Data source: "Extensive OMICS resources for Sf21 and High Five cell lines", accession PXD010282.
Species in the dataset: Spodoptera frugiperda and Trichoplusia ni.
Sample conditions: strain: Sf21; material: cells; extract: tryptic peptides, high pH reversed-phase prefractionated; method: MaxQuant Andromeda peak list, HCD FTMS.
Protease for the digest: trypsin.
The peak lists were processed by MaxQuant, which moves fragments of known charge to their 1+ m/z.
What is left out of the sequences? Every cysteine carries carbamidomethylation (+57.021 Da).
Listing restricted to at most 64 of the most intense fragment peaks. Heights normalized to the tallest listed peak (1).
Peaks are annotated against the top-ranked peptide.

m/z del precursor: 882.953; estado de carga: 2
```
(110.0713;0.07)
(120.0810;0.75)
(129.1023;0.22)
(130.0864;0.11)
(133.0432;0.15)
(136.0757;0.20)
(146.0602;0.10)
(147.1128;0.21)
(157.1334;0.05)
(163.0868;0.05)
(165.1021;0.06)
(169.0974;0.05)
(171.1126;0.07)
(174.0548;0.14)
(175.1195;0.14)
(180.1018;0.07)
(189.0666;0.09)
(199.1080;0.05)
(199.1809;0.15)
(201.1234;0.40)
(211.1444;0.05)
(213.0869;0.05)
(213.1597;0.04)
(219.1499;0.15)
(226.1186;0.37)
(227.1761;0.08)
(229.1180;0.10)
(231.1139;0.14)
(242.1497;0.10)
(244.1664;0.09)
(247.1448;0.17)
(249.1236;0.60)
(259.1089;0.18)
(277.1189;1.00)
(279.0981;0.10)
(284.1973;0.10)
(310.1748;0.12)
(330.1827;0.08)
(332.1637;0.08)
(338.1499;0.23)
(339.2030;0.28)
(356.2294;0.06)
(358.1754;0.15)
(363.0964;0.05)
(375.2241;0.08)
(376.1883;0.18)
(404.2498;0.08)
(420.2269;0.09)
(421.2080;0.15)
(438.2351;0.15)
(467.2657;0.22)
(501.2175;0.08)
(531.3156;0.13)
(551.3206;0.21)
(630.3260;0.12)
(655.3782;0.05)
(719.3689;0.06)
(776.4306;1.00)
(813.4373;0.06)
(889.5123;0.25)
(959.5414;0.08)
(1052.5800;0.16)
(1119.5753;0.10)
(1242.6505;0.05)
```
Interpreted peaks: y1 (147.11); y2 (310.17); y3 (438.24); y4 (551.32); y6 (776.43); y7 (889.51); y8 (1052.58); y9 (1242.65); b2 (277.12); b3 (376.19); y1-H2O (129.10); y1-NH3 (130.09); y3-H2O (420.23); y3-NH3 (421.21); b2-H2O (259.11); b3-H2O (358.18); a2 (249.12); int(LP) (211.14); int(FV-CO) (219.15); int(PQ) (226.12); int(QI) (242.15); int(FV) (247.14); int(FW(+3.99)) (338.15); int(LPQ) (339.20); int(FW(+3.99)Y) (501.22); int(PQIQY) (630.33); imm(F) (120.08); imm(Y) (136.08)
Candidate sequences:
#1 EFVFW(+3.99)YLPQIQYK | 90%
Elemental formula: C89H121N17O21
Calculated monoisotopic mass: 1763.8923 Da
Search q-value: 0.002
Precursor neutral mass: 1763.891 Da
Stretches of unproven order: E1-F2, P8-Q9